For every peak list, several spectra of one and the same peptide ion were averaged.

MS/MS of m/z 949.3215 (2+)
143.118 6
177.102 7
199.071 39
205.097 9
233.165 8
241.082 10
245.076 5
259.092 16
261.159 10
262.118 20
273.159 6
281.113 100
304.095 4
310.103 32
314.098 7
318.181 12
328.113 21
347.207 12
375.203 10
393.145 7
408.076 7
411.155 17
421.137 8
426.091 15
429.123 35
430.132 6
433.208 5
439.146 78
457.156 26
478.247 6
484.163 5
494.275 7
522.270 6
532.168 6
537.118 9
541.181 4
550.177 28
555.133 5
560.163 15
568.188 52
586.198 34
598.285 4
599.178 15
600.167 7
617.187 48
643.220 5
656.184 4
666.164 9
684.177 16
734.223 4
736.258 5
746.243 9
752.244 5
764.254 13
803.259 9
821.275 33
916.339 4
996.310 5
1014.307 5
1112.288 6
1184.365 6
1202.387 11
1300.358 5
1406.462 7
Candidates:
  E[Glu->pyro-Glu]ESEES[Phospho]EDDMGFGLFD [strong, 85%]
  E[Glu->pyro-Glu]ES[Phospho]EESEDDMGFGLFD [very weak, 15%]
The doubt is over which residue is modified.
Calculated mass: 1896.6285 Da; Bond coverage: 7 of 15; Source protein: Large ribosomal subunit protein P1 (Rplp1, P47955); Order taken from the database: E1-E2, S6-D9, M10-G11, F12-L14, F15-D16
Labelled peaks (first sequence): internal GF-CO (177.102) | internal GF (205.097) | internal LF-CO (233.165) | b2 (241.082) | internal ED (245.076) | internal EE (259.092) | internal LF (261.159) | internal GFG (262.118) | y2 (281.113) | internal DMG (304.095) | b3-H2O (310.103) | internal FGL (318.181) | b3 (328.113) | internal GFGL (375.203) | internal EES[Phospho]-H2O (408.076) | internal EES[Phospho] (426.091) | y4-H2O (433.208) | b4-H2O (439.146) | b4 (457.156) | internal EES[Phospho]E (555.133) | b5-H2O (568.188) | b5 (586.198) | y5 (598.285) | b9-H3PO4 (1014.307) | b9 (1112.288) | b11-H3PO4 (1202.387) | b11 (1300.358) | b13-H3PO4 (1406.462)

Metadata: The sample was taken from Mus musculus. Precursors were fragmented using HCD.